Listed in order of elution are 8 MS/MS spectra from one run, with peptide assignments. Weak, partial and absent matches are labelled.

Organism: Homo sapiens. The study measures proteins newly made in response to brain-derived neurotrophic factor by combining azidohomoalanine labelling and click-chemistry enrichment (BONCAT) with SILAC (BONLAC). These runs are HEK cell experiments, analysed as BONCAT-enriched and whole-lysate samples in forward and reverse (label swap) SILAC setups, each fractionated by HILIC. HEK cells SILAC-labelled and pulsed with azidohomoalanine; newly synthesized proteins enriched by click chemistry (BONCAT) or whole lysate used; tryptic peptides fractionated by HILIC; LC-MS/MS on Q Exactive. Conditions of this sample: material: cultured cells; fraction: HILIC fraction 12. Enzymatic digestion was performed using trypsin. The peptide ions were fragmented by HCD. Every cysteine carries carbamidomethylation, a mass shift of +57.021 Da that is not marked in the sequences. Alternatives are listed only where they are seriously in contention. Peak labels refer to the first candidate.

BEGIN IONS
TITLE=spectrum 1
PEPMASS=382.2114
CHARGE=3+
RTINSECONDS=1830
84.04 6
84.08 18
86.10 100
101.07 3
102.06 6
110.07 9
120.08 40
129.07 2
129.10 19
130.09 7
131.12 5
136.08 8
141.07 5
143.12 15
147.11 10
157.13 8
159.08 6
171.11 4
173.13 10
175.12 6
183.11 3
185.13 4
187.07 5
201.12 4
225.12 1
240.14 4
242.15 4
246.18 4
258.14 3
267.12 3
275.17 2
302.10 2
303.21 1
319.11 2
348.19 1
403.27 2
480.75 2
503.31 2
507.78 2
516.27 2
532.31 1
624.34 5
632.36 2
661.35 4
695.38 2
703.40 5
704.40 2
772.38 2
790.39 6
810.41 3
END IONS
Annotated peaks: y1 +K at 147.11, y2 +Q at 275.17, y3 +K at 403.27, y4 +E at 532.31, y5 +E at 661.35, y6 +E at 790.39, y8²⁺ +GL at 480.75, y9²⁺ +A at 516.27, b2 +IA at 185.13, b3 +G at 242.15, y1-H2O at 129.10, y1-NH3 at 130.09, y2-NH3 at 258.14, y6-H2O at 772.38, a2 at 157.13, internal AG at 129.07, internal GL-CO at 143.12, internal GL at 171.11, immonium E-H2O at 84.04, immonium K-NH3 at 84.08, immonium L/I at 86.10, immonium Q at 101.07, immonium E at 102.06
Sequence: IAGLEEEKQK
Conf.: very strong
Molecular formula: C49H85N13O18 | Calculated mass: 1143.6136 Da | Precursor mass error: -1.0 ppm | Backbone bonds with an ion: 9 of 9 | Order not fixed by the main ion series: none

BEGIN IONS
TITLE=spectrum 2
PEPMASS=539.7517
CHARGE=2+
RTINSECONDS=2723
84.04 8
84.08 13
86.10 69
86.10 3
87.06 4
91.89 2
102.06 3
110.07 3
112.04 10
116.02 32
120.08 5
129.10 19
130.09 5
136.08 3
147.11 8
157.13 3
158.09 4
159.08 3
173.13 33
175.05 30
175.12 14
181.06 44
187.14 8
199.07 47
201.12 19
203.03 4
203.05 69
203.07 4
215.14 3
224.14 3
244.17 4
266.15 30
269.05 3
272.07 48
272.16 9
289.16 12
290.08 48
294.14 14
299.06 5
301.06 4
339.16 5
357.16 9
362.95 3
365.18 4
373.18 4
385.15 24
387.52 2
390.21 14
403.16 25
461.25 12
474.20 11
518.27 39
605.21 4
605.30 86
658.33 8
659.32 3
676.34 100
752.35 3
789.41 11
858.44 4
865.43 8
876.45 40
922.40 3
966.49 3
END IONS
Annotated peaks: y1 +R at 175.12, y3 +GG at 289.16, y4 +T at 390.21, y5 +A at 461.25, y6 +G at 518.27, y7 +S at 605.30, y8 +A at 676.34, y9 +L at 789.41, y10 +S at 876.45, b1 +(+42.01)-C at 203.05, b2 +S at 290.08, b3 +L at 403.16, b4 +A at 474.20, y1-NH3 at 158.09, y4-NH3 at 373.18, y7-H2O²⁺ at 294.14, y8-H2O at 658.33, y10-H2O at 858.44, b2-H2O at 272.07, b3-H2O at 385.15, a1 at 175.05, internal AS at 159.08, internal SL-CO at 173.13, internal SL at 201.12, internal SLA at 272.16, immonium L/I at 86.10
Sequence: (+42.01)-CSLASGATGGR
Conf.: very strong
Molecular formula: C41H71N15O17S | Calculated mass: 1077.4873 Da | Precursor mass error: +1.4 ppm | Backbone bonds with an ion: 9 of 10 | Order not fixed by the main ion series: none

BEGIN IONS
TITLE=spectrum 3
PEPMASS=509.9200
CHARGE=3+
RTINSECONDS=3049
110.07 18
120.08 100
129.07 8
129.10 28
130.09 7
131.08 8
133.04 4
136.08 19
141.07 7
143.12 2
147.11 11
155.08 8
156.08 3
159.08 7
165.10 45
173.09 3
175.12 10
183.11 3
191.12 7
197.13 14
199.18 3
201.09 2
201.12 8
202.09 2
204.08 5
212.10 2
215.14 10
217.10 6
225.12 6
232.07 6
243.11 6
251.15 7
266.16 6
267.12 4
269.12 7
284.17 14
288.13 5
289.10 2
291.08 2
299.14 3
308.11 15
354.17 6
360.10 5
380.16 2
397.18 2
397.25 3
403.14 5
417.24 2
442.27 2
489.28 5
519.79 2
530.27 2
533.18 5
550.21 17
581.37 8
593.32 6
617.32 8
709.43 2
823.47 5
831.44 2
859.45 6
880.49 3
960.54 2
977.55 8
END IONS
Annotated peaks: y1 +K at 147.11, y2 +H at 284.17, y3 +L at 397.25, y5 +AL at 581.37, y6 +Q at 709.43, y7 +N at 823.47, y8 +G at 880.49, y9 +P at 977.55, y9²⁺ at 489.28, b2 +FC at 308.11, b5 +AGN at 550.21, y1-H2O at 129.10, y1-NH3 at 130.09, y2-H2O at 266.16, y9-NH3 at 960.54, b5-NH3 at 533.18, internal AG at 129.07, internal PG at 155.08, internal CA-CO at 204.08, internal NP at 212.10, internal CA at 232.07, internal NQ at 243.11, internal LH at 251.15, internal GNP at 269.12, internal CAG at 289.10, internal PGNQ at 397.18, immonium H at 110.07, immonium F at 120.08, immonium C(cam) at 133.04
Sequence: FCAGNPGNQALLHK via the M+1 peak
Conf.: moderate
Could also be: FCAGN(+0.98)PGNQALLHK [very weak]
Deamidation and a 13C precursor both add about 1 Da.

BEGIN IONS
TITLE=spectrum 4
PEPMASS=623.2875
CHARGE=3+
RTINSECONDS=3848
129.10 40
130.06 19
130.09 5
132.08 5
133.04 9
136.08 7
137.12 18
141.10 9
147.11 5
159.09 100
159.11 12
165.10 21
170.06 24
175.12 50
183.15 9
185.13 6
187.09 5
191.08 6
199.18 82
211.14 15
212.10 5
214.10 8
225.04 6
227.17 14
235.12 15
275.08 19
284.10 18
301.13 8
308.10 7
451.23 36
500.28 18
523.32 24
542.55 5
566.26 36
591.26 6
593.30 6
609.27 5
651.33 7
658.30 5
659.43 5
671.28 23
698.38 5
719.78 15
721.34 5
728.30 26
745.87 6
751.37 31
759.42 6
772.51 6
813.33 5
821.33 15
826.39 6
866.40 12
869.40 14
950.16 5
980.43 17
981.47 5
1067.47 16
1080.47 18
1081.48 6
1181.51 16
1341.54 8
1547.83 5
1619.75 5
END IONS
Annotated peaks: y1 +R at 175.12, y3 +FE at 451.23, y4 +D at 566.26, y6 +GK at 751.37, y7 +D at 866.40, y9 +SN at 1067.47, y10 +N at 1181.51, y10²⁺ at 591.26, y11 +C at 1341.54, y11²⁺ at 671.28, y12²⁺ +N at 728.30, y13²⁺ +W at 821.33, b2 +LL at 227.17, y12-NH3²⁺ at 719.78, a2 at 199.18, internal NC at 275.08, internal WN at 301.13, immonium C(cam) at 133.04, immonium W at 159.09
Sequence: LLWNCNSNDGKDFER
Conf.: very strong
Molecular formula: C79H118N24O27S | Calculated mass: 1866.8319 Da | Precursor mass error: +4.7 ppm | Backbone bonds with an ion: 10 of 14 | Order not fixed by the main ion series: S7-N8, G10-K11, F13-E14

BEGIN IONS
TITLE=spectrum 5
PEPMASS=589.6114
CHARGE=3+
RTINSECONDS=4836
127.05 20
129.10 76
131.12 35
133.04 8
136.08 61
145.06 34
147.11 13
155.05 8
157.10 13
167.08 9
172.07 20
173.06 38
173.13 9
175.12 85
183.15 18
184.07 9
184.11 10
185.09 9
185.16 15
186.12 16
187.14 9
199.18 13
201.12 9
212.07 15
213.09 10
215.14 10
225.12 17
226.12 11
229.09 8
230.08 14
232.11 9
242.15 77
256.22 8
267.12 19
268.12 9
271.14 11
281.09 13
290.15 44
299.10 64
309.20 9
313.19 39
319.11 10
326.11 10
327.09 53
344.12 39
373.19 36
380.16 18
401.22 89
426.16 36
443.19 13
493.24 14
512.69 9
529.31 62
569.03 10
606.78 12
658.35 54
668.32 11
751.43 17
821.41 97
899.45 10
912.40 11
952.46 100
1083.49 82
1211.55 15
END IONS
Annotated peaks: y1 +R at 175.12, y3 +PE at 401.22, y4 +K at 529.31, y5 +E at 658.35, y6 +Y at 821.41, y7 +M at 952.46, y8 +M at 1083.49, y9 +Q at 1211.55, b2 +N(+0.98)G at 173.06, b3 +G at 230.08, b4 +N at 344.12, b5 +V at 443.19, b2-H2O at 155.05, b3-H2O at 212.07, b4-H2O at 326.11, b4-NH3 at 327.09, b5-NH3 at 426.16, a2 at 145.06, internal GN at 172.07, internal GGN at 229.09, internal LQ at 242.15, internal GNV at 271.14, internal LQM at 373.19, immonium Y at 136.08
Sequence: N(+0.98)GGNVLQMMYEKPER
Conf.: strong
Could also be: NGGN(+0.98)VLQMMYEKPER [very weak]
The fragments leave the site open.
Molecular formula: C74H119N21O25S2 | Calculated mass: 1765.8127 Da | Precursor mass error: -0.2 ppm | Backbone bonds with an ion: 12 of 14 | Order not fixed by the main ion series: N1-G2, P13-E14

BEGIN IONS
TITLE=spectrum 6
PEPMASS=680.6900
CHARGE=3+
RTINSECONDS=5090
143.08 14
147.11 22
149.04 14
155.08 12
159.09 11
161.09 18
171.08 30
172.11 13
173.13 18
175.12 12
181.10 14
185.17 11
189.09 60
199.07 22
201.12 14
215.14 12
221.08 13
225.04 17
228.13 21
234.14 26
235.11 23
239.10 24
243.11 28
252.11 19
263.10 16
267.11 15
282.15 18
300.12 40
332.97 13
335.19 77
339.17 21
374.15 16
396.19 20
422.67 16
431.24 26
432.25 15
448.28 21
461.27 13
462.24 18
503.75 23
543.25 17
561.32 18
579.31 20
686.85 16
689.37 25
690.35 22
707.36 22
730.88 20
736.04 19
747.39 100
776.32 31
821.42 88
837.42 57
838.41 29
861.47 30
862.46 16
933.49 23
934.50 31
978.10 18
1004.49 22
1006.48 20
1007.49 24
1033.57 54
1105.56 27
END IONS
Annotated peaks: y1 +K at 147.11, y2 +S at 234.14, y3 +T at 335.19, y4 +I at 448.28, y5 +M at 579.31, y6 +Q at 707.36, y7 +N at 821.42, y8 +L at 934.50, y9 +V at 1033.57, y15²⁺ at 861.47, b2 +TS at 189.09, b9 at 1006.48, b9²⁺ at 503.75, b10 +V at 1105.56, b13²⁺ +LNQ at 730.88, y4-NH3 at 431.24, y6-NH3 at 690.35, y13-H2O²⁺ at 747.39, b2-H2O at 171.08, b3-H2O at 300.12, a2 at 161.09, internal IT at 215.14, internal VQ at 228.13, internal NQ at 243.11, internal HN at 252.11, internal NQM at 374.15, internal PLHN at 462.24, internal PLHNVQ at 689.37, b9 13C at 1007.49
Sequence: TSEPLHNVQVLNQMITSK via the M+1 peak
Conf.: strong
Molecular formula: C87H147N25O29S | Calculated mass: 2038.0517 Da | Backbone bonds with an ion: 11 of 17 | Order not fixed by the main ion series: T1-S2, P4-Q9

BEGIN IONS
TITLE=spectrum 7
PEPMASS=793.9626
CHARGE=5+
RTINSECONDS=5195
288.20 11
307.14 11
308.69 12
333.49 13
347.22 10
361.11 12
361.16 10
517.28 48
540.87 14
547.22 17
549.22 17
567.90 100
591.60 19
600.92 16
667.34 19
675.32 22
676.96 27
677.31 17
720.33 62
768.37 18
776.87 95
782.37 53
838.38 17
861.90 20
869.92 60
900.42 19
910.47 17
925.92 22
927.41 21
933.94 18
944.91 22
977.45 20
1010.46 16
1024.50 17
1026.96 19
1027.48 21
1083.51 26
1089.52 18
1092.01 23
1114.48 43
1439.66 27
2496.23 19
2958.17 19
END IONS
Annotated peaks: y2 +LR at 288.20, y5 +ESY at 667.34, y6 +D at 782.37, y7 +K at 910.47, y11 at 1439.66, y11²⁺ at 720.33, y12²⁺ +L at 776.87, y13²⁺ +W at 869.92, y14²⁺ +Q at 933.94, y16²⁺ +DA at 1026.96, y17²⁺ +L at 1083.51, b15³⁺ at 567.90, b16³⁺ +V at 600.92, b18³⁺ +LD at 676.96, b20²⁺ +AQ at 1114.48, y12-NH3²⁺ at 768.37
Sequence: SGVMSEKDHM(+15.99)VTMHDVLDAQWLYDNHKDESYLR
Conf.: very weak
Could also be: SGVM(+15.99)SEKDHMVTMHDVLDAQWLYDNHKDESYLR [very weak]; SGVMSEKDHMVTM(+15.99)HDVLDAQWLYDNHKDESYLR [very weak]
The fragments leave the site open.

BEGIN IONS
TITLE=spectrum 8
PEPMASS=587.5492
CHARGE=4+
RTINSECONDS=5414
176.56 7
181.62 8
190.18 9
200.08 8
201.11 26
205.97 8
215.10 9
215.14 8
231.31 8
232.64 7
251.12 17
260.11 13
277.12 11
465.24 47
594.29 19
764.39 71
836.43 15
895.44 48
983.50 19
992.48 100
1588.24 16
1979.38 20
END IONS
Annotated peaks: y4 at 465.24, y5 +E at 594.29, y7 +GL at 764.39, y9 +PM at 992.48, b8 at 836.43, b9 +F at 983.50, internal MQ at 260.11
Sequence: SKLNHNAAFMQIPMGLEGNFK
Conf.: strong
Molecular formula: C104H163N29O29S2 | Calculated mass: 2346.1613 Da | Precursor mass error: +2.7 ppm | Backbone bonds with an ion: 6 of 20 | Order not fixed by the main ion series: S1-A8, M10-I12, P13-M14, G15-L16, G18-K21